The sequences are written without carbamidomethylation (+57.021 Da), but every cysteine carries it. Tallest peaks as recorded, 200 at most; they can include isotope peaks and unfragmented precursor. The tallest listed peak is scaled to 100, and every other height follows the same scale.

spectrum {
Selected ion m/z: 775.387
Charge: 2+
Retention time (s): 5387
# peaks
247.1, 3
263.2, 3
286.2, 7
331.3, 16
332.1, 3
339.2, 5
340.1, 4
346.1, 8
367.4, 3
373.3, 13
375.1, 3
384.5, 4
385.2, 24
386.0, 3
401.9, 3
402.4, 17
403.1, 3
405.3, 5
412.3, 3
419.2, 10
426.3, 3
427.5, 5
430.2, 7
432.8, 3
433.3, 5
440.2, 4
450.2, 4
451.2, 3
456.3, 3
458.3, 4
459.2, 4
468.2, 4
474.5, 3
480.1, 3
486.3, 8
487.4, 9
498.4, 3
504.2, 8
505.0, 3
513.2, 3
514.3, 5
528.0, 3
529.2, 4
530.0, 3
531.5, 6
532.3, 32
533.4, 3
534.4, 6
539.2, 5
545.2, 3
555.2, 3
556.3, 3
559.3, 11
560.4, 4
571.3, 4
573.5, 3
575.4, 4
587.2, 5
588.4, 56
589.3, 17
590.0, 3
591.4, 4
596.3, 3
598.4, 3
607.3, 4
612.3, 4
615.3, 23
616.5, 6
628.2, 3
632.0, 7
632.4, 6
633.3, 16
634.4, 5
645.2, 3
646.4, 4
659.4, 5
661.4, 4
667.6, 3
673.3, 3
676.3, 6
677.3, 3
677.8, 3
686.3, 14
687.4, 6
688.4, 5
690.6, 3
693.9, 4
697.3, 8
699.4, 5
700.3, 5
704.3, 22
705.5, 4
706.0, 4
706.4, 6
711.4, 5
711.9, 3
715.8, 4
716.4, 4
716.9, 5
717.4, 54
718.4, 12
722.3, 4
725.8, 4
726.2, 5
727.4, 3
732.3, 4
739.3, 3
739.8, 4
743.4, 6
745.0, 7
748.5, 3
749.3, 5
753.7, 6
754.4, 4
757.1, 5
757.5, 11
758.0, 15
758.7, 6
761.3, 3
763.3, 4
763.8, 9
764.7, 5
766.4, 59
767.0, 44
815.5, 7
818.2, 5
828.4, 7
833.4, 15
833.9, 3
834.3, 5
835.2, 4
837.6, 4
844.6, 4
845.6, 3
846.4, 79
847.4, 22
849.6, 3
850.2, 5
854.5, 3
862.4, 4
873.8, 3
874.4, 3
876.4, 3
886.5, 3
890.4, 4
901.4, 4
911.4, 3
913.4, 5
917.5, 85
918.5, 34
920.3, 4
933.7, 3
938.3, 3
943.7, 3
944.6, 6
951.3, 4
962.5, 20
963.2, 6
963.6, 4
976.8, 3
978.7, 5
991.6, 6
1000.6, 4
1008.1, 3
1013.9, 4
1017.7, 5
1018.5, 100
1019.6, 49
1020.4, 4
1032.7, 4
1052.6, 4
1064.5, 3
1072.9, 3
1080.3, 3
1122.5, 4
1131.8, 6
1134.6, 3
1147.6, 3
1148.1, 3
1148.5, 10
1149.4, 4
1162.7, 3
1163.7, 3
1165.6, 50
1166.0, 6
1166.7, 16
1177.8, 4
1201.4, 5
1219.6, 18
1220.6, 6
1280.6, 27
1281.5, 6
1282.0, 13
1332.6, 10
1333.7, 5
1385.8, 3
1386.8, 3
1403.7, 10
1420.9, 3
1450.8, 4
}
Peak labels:
y3 +LAK	331.3
y4 +A	402.4
y6 +GE	588.4
y7 +E	717.4
y8 +E	846.4
y9 +A	917.5
y10 +T	1018.5
y11 +F	1165.6
y12 +D	1280.6
y14 +GL	1450.8
b4	385.2
b5 +F	532.3
b6 +T	633.3
b7 +A	704.3
b8 +E	833.4
b9 +E	962.5
b11 +GE	1148.5
b12 +A	1219.6
b13 +L	1332.6
b14 +A	1403.7
y7-H2O	699.4
y10-H2O	1000.6
y11-H2O	1147.6
b6-H2O	615.3
b7-H2O	686.3
a5	504.2
parent-H2O++	766.4
b5 isotope	533.4
y6 isotope	589.3
b6 isotope	634.4
b7-H2O isotope	687.4
b7 isotope	705.5
y7 isotope	718.4
y8 isotope	847.4
y9 isotope	918.5
b11 isotope	1149.4
b12 isotope	1220.6
y12 isotope	1281.5
b13 isotope	1333.7
Possible identities: {"VGLDFTAEEGEALAK": "99%"}
Calculated mass: 1548.7672 Da
Intensity explained: 53%
Bonds covered: 12 of 14
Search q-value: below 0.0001
Species: Prymnesium parvum
Measured neutral mass: 1548.759 Da
Residues whose order the peaks leave open: G2-L3, G10-E11

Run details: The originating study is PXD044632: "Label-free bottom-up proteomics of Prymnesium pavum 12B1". organism=Prymnesium parvum. Experimental condition: strain: 12B1; material: lyophilized cell pellet; extract: tryptic peptides (urea/SDS lysate). Proteolysis: trypsin. Tandem mass spectra were obtained on Orbitrap Fusion by means of CID fragmentation. Expect fragment mass errors of up to 0.5 m/z.